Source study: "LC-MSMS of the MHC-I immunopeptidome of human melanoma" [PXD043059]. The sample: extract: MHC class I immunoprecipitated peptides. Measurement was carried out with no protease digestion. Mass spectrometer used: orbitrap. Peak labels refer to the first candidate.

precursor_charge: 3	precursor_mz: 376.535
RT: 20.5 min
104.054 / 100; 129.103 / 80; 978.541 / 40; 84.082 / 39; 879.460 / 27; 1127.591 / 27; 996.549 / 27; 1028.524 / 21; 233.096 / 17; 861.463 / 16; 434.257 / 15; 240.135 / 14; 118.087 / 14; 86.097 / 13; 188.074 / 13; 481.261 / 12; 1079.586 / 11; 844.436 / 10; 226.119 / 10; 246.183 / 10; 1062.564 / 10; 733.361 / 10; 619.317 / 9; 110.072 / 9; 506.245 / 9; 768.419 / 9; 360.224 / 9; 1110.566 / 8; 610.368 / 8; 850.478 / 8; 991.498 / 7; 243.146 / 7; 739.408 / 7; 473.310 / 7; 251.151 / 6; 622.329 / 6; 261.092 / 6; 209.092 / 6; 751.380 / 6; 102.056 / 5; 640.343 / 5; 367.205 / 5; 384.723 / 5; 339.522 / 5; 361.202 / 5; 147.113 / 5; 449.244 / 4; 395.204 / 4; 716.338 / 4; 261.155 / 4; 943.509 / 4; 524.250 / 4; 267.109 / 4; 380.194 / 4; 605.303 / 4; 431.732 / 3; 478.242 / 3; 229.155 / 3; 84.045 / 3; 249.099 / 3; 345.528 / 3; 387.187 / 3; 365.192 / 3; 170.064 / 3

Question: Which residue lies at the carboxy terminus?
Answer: V = valine.

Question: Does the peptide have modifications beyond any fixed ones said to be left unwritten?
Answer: The answer is no.

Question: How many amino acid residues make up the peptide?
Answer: 9 residues in total.

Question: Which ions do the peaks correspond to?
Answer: 118.087 y1 +V; 246.183 y2 +K; 360.224 y3 +N; 473.310 y4 +L; 610.368 y5 +H; 739.408 y6 +E; 434.257 y7^2 +K; 996.549 y8 +E; 261.092 b2 +ME; 229.155 y2-NH3; 361.202 y6-H2O^2; 850.478 y7-NH3; 978.541 y8-H2O; 233.096 a2; 1127.591 prec; 365.192 int HLN; 380.194 int EHL; 387.187 int EKE; 395.204 int KEH; 524.250 int EKEH; 84.045 imm E-H2O; 84.082 imm K-NH3; 86.097 imm L/I; 102.056 imm E; 104.054 imm M; 110.072 imm H

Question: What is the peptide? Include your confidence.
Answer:
  MEKEHLNKV | 0.99

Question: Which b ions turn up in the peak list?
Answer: b2.

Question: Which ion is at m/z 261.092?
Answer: The peak at m/z 261.092 belongs to b2, i.e. the first 2 residues (ME), charge 1+.

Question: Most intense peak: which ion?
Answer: mz=104.054; ion=imm M; description=the immonium ion of methionine

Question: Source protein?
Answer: Kinesin-1 heavy chain (KIF5B, P33176), residues 683 to 691.